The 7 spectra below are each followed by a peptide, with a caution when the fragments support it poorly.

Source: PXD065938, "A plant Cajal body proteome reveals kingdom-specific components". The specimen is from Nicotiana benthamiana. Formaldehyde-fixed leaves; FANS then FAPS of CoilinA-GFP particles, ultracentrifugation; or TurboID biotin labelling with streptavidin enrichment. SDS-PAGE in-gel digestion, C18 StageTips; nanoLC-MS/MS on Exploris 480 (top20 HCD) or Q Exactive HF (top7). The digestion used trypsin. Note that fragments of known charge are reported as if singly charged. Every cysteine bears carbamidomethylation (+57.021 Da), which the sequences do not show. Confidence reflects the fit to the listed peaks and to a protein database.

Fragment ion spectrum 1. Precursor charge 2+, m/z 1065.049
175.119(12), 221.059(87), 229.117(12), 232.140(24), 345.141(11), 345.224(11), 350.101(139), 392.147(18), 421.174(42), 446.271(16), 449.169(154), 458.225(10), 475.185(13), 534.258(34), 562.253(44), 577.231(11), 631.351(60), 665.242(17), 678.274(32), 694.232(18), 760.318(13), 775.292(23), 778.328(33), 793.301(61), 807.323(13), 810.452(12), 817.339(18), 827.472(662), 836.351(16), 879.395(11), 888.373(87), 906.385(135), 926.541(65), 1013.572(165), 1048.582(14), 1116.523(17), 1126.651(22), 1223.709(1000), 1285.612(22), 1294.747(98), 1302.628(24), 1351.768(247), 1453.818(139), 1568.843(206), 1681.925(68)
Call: GM[Dioxidation]EVIDTGAPISVPVGGATLGR (fairly high)
Mods: dioxidation on M2; Calculated mass: 2128.0834 Da; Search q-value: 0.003; Precursor neutral mass: 2128.083 Da
Fragment ions:
175.119(12) = y1, 221.059(87) = b2, 229.117(12) = int(EV), 232.140(24) = y2, 345.141(11) = int(DTGA), 345.224(11) = y3, 350.101(139) = b3, 392.147(18) = int(M[Dioxidation]EV), 421.174(42) = a4, 446.271(16) = y4, 449.169(154) = b4, 458.225(10) = unassigned, 475.185(13) = unassigned, 534.258(34) = a5, 562.253(44) = b5, 577.231(11) = unassigned, 631.351(60) = y7, 665.242(17) = unassigned, 678.274(32) = unassigned, 694.232(18) = unassigned, 760.318(13) = b7-H2O, 775.292(23) = unassigned, 778.328(33) = b7, 793.301(61) = unassigned, 807.323(13) = unassigned, 810.452(12) = y9-NH3, 817.339(18) = b8-H2O, 827.472(662) = y9, 836.351(16) = unassigned, 879.395(11) = unassigned, 888.373(87) = b9-H2O, 906.385(135) = b9, 926.541(65) = y10, 1013.572(165) = y11, 1048.582(14) = unassigned, 1116.523(17) = b11, 1126.651(22) = y12, 1223.709(1000) = y13, 1285.612(22) = unassigned, 1294.747(98) = y14, 1302.628(24) = b13, 1351.768(247) = y15, 1453.818(139) = unassigned, 1568.843(206) = unassigned, 1681.925(68) = unassigned

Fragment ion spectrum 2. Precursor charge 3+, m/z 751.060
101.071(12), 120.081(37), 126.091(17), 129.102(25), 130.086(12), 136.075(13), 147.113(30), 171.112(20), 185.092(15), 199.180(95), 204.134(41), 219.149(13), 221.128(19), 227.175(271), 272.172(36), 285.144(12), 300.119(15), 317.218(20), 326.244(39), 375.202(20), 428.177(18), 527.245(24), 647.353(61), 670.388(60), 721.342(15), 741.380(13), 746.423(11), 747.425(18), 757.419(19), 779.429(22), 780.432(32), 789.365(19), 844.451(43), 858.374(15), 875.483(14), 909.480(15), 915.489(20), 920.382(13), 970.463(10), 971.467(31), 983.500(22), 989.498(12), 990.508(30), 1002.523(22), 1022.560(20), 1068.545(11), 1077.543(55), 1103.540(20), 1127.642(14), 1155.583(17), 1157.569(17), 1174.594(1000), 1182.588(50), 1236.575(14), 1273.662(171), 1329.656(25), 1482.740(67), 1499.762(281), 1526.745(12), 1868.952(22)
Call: FVQLSLPSSTSTSASSPTSLPR isolated at M+1 (fairly high)
Mods: none; Calculated mass: 2249.1539 Da; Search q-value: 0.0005; Precursor neutral mass: 2250.158 Da (M+1 peak)
Fragment ions:
101.071(12) = imm Q, 120.081(37) = imm F, 126.091(17) = unassigned, 129.102(25) = unassigned, 130.086(12) = unassigned, 136.075(13) = unassigned, 147.113(30) = unassigned, 171.112(20) = unassigned, 185.092(15) = unassigned, 199.180(95) = unassigned, 204.134(41) = unassigned, 219.149(13) = a2, 221.128(19) = unassigned, 227.175(271) = unassigned, 272.172(36) = y2, 285.144(12) = unassigned, 300.119(15) = unassigned, 317.218(20) = unassigned, 326.244(39) = unassigned, 375.202(20) = b3, 428.177(18) = unassigned, 527.245(24) = unassigned, 647.353(61) = unassigned, 670.388(60) = y6, 721.342(15) = unassigned, 741.380(13) = unassigned, 746.423(11) = unassigned, 747.425(18) = unassigned, 757.419(19) = y7, 779.429(22) = unassigned, 780.432(32) = unassigned, 789.365(19) = unassigned, 844.451(43) = y8, 858.374(15) = unassigned, 875.483(14) = unassigned, 909.480(15) = unassigned, 915.489(20) = y9, 920.382(13) = unassigned, 970.463(10) = unassigned, 971.467(31) = unassigned, 983.500(22) = unassigned, 989.498(12) = unassigned, 990.508(30) = unassigned, 1002.523(22) = y10, 1022.560(20) = unassigned, 1068.545(11) = unassigned, 1077.543(55) = unassigned, 1103.540(20) = unassigned, 1127.642(14) = unassigned, 1155.583(17) = unassigned, 1157.569(17) = unassigned, 1174.594(1000) = unassigned, 1182.588(50) = unassigned, 1236.575(14) = unassigned, 1273.662(171) = unassigned, 1329.656(25) = unassigned, 1482.740(67) = unassigned, 1499.762(281) = unassigned, 1526.745(12) = unassigned, 1868.952(22) = unassigned

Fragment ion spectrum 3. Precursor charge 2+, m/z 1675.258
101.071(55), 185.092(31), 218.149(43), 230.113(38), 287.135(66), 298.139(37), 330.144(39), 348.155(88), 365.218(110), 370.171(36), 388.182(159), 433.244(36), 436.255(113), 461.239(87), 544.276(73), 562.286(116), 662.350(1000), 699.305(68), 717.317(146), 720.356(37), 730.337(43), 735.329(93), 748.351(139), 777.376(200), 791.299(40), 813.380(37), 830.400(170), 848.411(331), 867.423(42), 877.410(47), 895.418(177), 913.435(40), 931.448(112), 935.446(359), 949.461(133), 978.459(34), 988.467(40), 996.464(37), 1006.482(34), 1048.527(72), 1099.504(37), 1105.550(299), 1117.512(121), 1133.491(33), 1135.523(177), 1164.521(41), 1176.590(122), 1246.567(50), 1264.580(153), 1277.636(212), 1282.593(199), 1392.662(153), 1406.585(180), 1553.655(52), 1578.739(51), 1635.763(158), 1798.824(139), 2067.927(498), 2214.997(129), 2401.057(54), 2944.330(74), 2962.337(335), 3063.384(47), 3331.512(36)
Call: SAQTPSYLTGEFPGDYGWDTAGLSADPEAFAK (high)
Mods: none; Calculated mass: 3348.5099 Da; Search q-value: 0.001; Precursor neutral mass: 3348.501 Da
Fragment ions:
101.071(55) = imm Q, 185.092(31) = int(PS), 218.149(43) = y2, 230.113(38) = int(QT), 287.135(66) = b3, 298.139(37) = int(PEA), 330.144(39) = int(PSY-H2O), 348.155(88) = int(PSY), 365.218(110) = y3, 370.171(36) = b4-H2O, 388.182(159) = b4, 433.244(36) = unassigned, 436.255(113) = y4, 461.239(87) = int(PSYL), 544.276(73) = unassigned, 562.286(116) = int(PSYLT), 662.350(1000) = y6, 699.305(68) = unassigned, 717.317(146) = b7-H2O, 720.356(37) = unassigned, 730.337(43) = unassigned, 735.329(93) = b7, 748.351(139) = unassigned, 777.376(200) = y7, 791.299(40) = unassigned, 813.380(37) = unassigned, 830.400(170) = b8-H2O, 848.411(331) = b8, 867.423(42) = unassigned, 877.410(47) = unassigned, 895.418(177) = unassigned, 913.435(40) = unassigned, 931.448(112) = b9-H2O, 935.446(359) = y9, 949.461(133) = b9, 978.459(34) = unassigned, 988.467(40) = b10-H2O, 996.464(37) = unassigned, 1006.482(34) = b10, 1048.527(72) = y10, 1099.504(37) = unassigned, 1105.550(299) = y11, 1117.512(121) = b11-H2O, 1133.491(33) = unassigned, 1135.523(177) = b11, 1164.521(41) = unassigned, 1176.590(122) = y12, 1246.567(50) = unassigned, 1264.580(153) = b12-H2O, 1277.636(212) = y13, 1282.593(199) = b12, 1392.662(153) = y14, 1406.585(180) = unassigned, 1553.655(52) = unassigned, 1578.739(51) = y15, 1635.763(158) = y16, 1798.824(139) = y17, 2067.927(498) = y20, 2214.997(129) = y21, 2401.057(54) = y23, 2944.330(74) = y28-H2O, 2962.337(335) = y28, 3063.384(47) = y29, 3331.512(36) = unassigned

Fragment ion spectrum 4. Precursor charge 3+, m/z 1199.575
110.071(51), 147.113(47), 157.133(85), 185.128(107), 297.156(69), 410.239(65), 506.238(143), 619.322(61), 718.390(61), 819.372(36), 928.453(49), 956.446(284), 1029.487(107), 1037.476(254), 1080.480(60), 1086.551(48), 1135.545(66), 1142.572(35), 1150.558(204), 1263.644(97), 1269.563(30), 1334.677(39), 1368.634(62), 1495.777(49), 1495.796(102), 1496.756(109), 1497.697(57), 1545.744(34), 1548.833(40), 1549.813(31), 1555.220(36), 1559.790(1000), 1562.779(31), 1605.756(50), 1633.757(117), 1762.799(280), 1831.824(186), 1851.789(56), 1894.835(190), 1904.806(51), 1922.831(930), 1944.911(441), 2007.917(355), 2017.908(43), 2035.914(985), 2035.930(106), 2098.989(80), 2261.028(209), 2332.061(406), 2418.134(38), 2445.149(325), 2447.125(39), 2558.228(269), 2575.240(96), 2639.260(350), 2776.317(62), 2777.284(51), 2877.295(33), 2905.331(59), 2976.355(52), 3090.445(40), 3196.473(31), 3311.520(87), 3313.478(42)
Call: AIVDSGFEHPSEVQHECIPQAILGM[Oxidation]DVICQAK isolated at M+2 (high)
Mods: oxidation on M25; Calculated mass: 3593.6953 Da; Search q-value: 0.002; Precursor neutral mass: 3595.703 Da (M+2 peak)
Fragment ions:
110.071(51) = imm H, 147.113(47) = y1, 157.133(85) = a2, 185.128(107) = b2, 297.156(69) = int(PQA), 410.239(65) = int(IPQA), 506.238(143) = y4, 619.322(61) = y5, 718.390(61) = y6, 819.372(36) = unassigned, 928.453(49) = a9, 956.446(284) = b9, 1029.487(107) = unassigned, 1037.476(254) = y9, 1080.480(60) = unassigned, 1086.551(48) = unassigned, 1135.545(66) = unassigned, 1142.572(35) = unassigned, 1150.558(204) = y10, 1263.644(97) = y11, 1269.563(30) = b12, 1334.677(39) = y12, 1368.634(62) = b13, 1495.777(49) = unassigned, 1495.796(102) = y14-CH4SO, 1496.756(109) = unassigned, 1497.697(57) = unassigned, 1545.744(34) = unassigned, 1548.833(40) = unassigned, 1549.813(31) = unassigned, 1555.220(36) = y27^2+, 1559.790(1000) = y14, 1562.779(31) = unassigned, 1605.756(50) = a15, 1633.757(117) = b15, 1762.799(280) = b16, 1831.824(186) = unassigned, 1851.789(56) = unassigned, 1894.835(190) = a17, 1904.806(51) = b17-H2O, 1922.831(930) = b17, 1944.911(441) = y17-NH3, 2007.917(355) = a18, 2017.908(43) = b18-H2O, 2035.914(985) = b18, 2035.930(106) = unassigned, 2098.989(80) = y18, 2261.028(209) = b20, 2332.061(406) = b21, 2418.134(38) = unassigned, 2445.149(325) = b22, 2447.125(39) = unassigned, 2558.228(269) = b23, 2575.240(96) = unassigned, 2639.260(350) = y23, 2776.317(62) = y24, 2777.284(51) = unassigned, 2877.295(33) = b26, 2905.331(59) = y25, 2976.355(52) = b27, 3090.445(40) = unassigned, 3196.473(31) = y28, 3311.520(87) = y29, 3313.478(42) = unassigned

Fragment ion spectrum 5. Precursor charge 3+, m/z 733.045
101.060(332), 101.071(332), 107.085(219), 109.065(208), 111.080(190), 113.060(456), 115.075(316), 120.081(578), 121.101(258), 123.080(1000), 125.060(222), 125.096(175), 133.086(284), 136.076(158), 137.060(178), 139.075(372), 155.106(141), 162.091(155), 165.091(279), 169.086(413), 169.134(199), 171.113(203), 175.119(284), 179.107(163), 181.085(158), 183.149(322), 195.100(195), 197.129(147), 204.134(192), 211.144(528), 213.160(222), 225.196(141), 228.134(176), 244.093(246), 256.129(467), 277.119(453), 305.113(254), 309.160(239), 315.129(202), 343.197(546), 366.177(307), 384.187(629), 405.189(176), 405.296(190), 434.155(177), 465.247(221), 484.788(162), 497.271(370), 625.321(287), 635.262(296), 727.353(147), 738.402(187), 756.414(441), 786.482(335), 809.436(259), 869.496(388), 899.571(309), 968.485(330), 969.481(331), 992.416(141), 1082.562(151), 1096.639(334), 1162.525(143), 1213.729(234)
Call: [Delta:H(2)C(2)]-ELQDIIAILGLDELSEEDR (very low)
Precursor neutral mass: 2196.113 Da
Fragment ions:
101.060(332) = unassigned, 101.071(332) = imm Q, 107.085(219) = unassigned, 109.065(208) = unassigned, 111.080(190) = unassigned, 113.060(456) = unassigned, 115.075(316) = unassigned, 120.081(578) = unassigned, 121.101(258) = unassigned, 123.080(1000) = unassigned, 125.060(222) = unassigned, 125.096(175) = unassigned, 133.086(284) = unassigned, 136.076(158) = unassigned, 137.060(178) = unassigned, 139.075(372) = unassigned, 155.106(141) = unassigned, 162.091(155) = unassigned, 165.091(279) = unassigned, 169.086(413) = unassigned, 169.134(199) = unassigned, 171.113(203) = unassigned, 175.119(284) = y1, 179.107(163) = unassigned, 181.085(158) = unassigned, 183.149(322) = unassigned, 195.100(195) = unassigned, 197.129(147) = unassigned, 204.134(192) = unassigned, 211.144(528) = unassigned, 213.160(222) = unassigned, 225.196(141) = unassigned, 228.134(176) = unassigned, 244.093(246) = unassigned, 256.129(467) = unassigned, 277.119(453) = unassigned, 305.113(254) = unassigned, 309.160(239) = unassigned, 315.129(202) = unassigned, 343.197(546) = unassigned, 366.177(307) = unassigned, 384.187(629) = unassigned, 405.189(176) = unassigned, 405.296(190) = unassigned, 434.155(177) = unassigned, 465.247(221) = unassigned, 484.788(162) = unassigned, 497.271(370) = unassigned, 625.321(287) = b5, 635.262(296) = y5, 727.353(147) = unassigned, 738.402(187) = b6, 756.414(441) = unassigned, 786.482(335) = unassigned, 809.436(259) = b7, 869.496(388) = unassigned, 899.571(309) = unassigned, 968.485(330) = unassigned, 969.481(331) = unassigned, 992.416(141) = y8, 1082.562(151) = unassigned, 1096.639(334) = unassigned, 1162.525(143) = y10, 1213.729(234) = unassigned

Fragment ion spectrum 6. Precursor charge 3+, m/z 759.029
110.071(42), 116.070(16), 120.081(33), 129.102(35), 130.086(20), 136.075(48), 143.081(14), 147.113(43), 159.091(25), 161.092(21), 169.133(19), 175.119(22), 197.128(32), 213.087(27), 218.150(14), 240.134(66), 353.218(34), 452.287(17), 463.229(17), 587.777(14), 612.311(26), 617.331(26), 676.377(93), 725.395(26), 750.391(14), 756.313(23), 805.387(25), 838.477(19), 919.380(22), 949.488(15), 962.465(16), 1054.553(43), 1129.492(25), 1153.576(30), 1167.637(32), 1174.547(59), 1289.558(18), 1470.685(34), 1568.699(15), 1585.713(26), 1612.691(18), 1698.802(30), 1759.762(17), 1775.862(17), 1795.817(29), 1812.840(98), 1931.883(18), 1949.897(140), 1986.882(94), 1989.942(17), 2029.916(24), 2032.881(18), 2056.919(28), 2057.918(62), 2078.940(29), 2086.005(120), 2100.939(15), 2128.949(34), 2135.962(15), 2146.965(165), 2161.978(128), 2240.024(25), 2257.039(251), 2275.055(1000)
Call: STPDVDSN[Deamidated]QYLSELLAEHQK (low) or STPDVDSNQ[Deamidated]YLSELLAEHQK (very low)
Precursor neutral mass: 2274.065 Da
Fragment ions for the first candidate:
110.071(42) = imm H, 116.070(16) = unassigned, 120.081(33) = unassigned, 129.102(35) = y1-H2O, 130.086(20) = y1-NH3, 136.075(48) = imm Y, 143.081(14) = unassigned, 147.113(43) = y1, 159.091(25) = unassigned, 161.092(21) = a2, 169.133(19) = unassigned, 175.119(22) = unassigned, 197.128(32) = unassigned, 213.087(27) = unassigned, 218.150(14) = unassigned, 240.134(66) = unassigned, 353.218(34) = unassigned, 452.287(17) = unassigned, 463.229(17) = unassigned, 587.777(14) = unassigned, 612.311(26) = y5, 617.331(26) = unassigned, 676.377(93) = unassigned, 725.395(26) = y6, 750.391(14) = unassigned, 756.313(23) = unassigned, 805.387(25) = unassigned, 838.477(19) = y7, 919.380(22) = unassigned, 949.488(15) = unassigned, 962.465(16) = unassigned, 1054.553(43) = y9, 1129.492(25) = unassigned, 1153.576(30) = unassigned, 1167.637(32) = y10, 1174.547(59) = unassigned, 1289.558(18) = unassigned, 1470.685(34) = unassigned, 1568.699(15) = unassigned, 1585.713(26) = unassigned, 1612.691(18) = unassigned, 1698.802(30) = unassigned, 1759.762(17) = unassigned, 1775.862(17) = unassigned, 1795.817(29) = unassigned, 1812.840(98) = unassigned, 1931.883(18) = unassigned, 1949.897(140) = unassigned, 1986.882(94) = unassigned, 1989.942(17) = y17, 2029.916(24) = unassigned, 2032.881(18) = unassigned, 2056.919(28) = unassigned, 2057.918(62) = unassigned, 2078.940(29) = unassigned, 2086.005(120) = unassigned, 2100.939(15) = unassigned, 2128.949(34) = unassigned, 2135.962(15) = unassigned, 2146.965(165) = unassigned, 2161.978(128) = unassigned, 2240.024(25) = unassigned, 2257.039(251) = unassigned, 2275.055(1000) = unassigned

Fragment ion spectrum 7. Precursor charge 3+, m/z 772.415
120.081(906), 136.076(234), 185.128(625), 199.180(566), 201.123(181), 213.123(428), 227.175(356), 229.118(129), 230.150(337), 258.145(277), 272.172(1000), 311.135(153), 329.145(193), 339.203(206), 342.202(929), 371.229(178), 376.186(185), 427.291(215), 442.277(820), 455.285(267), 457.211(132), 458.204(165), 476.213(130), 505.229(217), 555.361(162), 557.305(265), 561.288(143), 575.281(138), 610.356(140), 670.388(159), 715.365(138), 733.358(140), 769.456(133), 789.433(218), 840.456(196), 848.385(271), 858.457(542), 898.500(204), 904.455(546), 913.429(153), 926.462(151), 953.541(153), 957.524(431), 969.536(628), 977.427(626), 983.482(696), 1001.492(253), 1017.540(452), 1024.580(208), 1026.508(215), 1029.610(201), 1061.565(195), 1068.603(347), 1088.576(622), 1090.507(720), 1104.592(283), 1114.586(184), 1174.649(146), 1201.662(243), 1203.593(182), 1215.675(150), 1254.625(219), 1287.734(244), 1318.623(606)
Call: [Delta:H(2)C(2)]-SVYEPLQTGLIAIDSM[Oxidation]IPIGR (medium)
Precursor neutral mass: 2314.223 Da
Fragment ions:
120.081(906) = unassigned, 136.076(234) = imm Y, 185.128(625) = a2, 199.180(566) = unassigned, 201.123(181) = unassigned, 213.123(428) = b2, 227.175(356) = unassigned, 229.118(129) = unassigned, 230.150(337) = unassigned, 258.145(277) = unassigned, 272.172(1000) = unassigned, 311.135(153) = unassigned, 329.145(193) = unassigned, 339.203(206) = int(PLQ), 342.202(929) = unassigned, 371.229(178) = unassigned, 376.186(185) = b3, 427.291(215) = unassigned, 442.277(820) = y4, 455.285(267) = unassigned, 457.211(132) = unassigned, 458.204(165) = unassigned, 476.213(130) = unassigned, 505.229(217) = b4, 555.361(162) = y5, 557.305(265) = unassigned, 561.288(143) = unassigned, 575.281(138) = unassigned, 610.356(140) = int(PLQTGL), 670.388(159) = unassigned, 715.365(138) = b6, 733.358(140) = unassigned, 769.456(133) = unassigned, 789.433(218) = y7, 840.456(196) = y8-CH4SO, 848.385(271) = unassigned, 858.457(542) = unassigned, 898.500(204) = unassigned, 904.455(546) = y8, 913.429(153) = unassigned, 926.462(151) = b8-H2O, 953.541(153) = y9-CH4SO, 957.524(431) = unassigned, 969.536(628) = unassigned, 977.427(626) = unassigned, 983.482(696) = b9-H2O, 1001.492(253) = b9, 1017.540(452) = y9, 1024.580(208) = y10-CH4SO, 1026.508(215) = unassigned, 1029.610(201) = unassigned, 1061.565(195) = unassigned, 1068.603(347) = unassigned, 1088.576(622) = y10, 1090.507(720) = unassigned, 1104.592(283) = unassigned, 1114.586(184) = b10, 1174.649(146) = unassigned, 1201.662(243) = y11, 1203.593(182) = unassigned, 1215.675(150) = unassigned, 1254.625(219) = unassigned, 1287.734(244) = unassigned, 1318.623(606) = unassigned